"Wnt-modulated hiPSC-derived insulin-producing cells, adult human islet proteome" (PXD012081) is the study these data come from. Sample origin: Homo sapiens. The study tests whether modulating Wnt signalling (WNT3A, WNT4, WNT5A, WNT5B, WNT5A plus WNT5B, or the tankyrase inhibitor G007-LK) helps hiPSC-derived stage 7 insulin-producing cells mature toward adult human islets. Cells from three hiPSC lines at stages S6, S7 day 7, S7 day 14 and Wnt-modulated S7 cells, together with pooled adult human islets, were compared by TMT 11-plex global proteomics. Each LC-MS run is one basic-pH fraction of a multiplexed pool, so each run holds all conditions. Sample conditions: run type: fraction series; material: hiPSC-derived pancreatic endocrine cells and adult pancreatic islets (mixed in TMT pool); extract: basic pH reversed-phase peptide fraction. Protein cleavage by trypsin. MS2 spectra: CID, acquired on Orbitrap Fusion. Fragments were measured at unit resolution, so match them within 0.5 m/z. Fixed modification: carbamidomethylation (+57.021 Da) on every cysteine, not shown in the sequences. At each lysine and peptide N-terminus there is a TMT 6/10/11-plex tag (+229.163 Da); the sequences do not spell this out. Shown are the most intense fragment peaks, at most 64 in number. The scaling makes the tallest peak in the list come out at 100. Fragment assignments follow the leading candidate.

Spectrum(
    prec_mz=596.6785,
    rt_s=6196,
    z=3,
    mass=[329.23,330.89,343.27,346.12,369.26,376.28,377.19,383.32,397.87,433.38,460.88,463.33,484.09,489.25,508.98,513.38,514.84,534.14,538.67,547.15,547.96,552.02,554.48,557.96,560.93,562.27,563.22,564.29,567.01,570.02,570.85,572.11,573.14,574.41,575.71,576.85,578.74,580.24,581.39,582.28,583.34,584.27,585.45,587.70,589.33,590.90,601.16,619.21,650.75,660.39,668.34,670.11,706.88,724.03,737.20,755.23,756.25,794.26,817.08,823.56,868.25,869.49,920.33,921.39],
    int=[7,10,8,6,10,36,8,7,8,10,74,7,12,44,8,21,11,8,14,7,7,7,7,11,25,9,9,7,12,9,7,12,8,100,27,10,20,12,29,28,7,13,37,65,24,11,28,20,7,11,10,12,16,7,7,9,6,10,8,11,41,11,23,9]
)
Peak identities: 376.28 y1; 513.38 y2; 660.39 y3; 823.56 y4; 920.33 y5; 460.88 y5²⁺; 560.93 y7²⁺; 343.27 b1; 668.34 b4; 755.23 b5; 868.25 b6; 706.88 b10²⁺; 590.90 precursor-H2O³⁺; 377.19 y1 isotope; 921.39 y5 isotope
Call: IPNNSLPYFHK (prob. 99%)
Modifications: only the fixed ones; Molecular formula: C79[13C]8H132N18[15N]2O20; Error: +0.0 ppm; Bond coverage: 8 of 10; Protein: Signal peptide peptidase-like 2B (SPPL2B, Q8TCT7); Residues: 281-291; Taxon: Homo sapiens